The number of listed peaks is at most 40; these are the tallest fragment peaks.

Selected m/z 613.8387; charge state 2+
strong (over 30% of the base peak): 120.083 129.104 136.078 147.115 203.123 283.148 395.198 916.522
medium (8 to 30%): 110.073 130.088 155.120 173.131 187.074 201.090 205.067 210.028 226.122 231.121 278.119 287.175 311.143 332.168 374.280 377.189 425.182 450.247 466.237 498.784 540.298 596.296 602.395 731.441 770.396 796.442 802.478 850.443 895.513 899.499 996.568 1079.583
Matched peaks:
y1 +K: 147.115
y3 +KV: 374.280
y5 +LD: 602.395
y6 +E: 731.441
y7 +A: 802.478
y8 +N: 916.522
y9 +Y: 1079.583
y9++: 540.298
b2 +FY: 311.143
y1-H2O: 129.104
y1-NH3: 130.088
y8-NH3: 899.499
y8-NH3++: 450.247
a2: 283.148
AE internal: 201.090
YN internal: 278.119
imm. F: 120.083
imm. Y: 136.078
Peptide candidates: {"FYNAELDKVK": "90%"}
Modifications: none | Chemical formula: C57H87N13O17 | Precursor mass error: +23.3 ppm | Share of listed intensity explained: 63% | Cleavages seen: 7 of 9 | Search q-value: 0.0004

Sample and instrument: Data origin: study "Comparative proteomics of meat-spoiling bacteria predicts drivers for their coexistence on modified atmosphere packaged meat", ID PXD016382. The sample: material: bacterial cells; medium: meat simulation medium; time: exponential growth phase. Protein cleavage by trypsin. Instrument used: Q Exactive HF-X. Fragmentation used: HCD.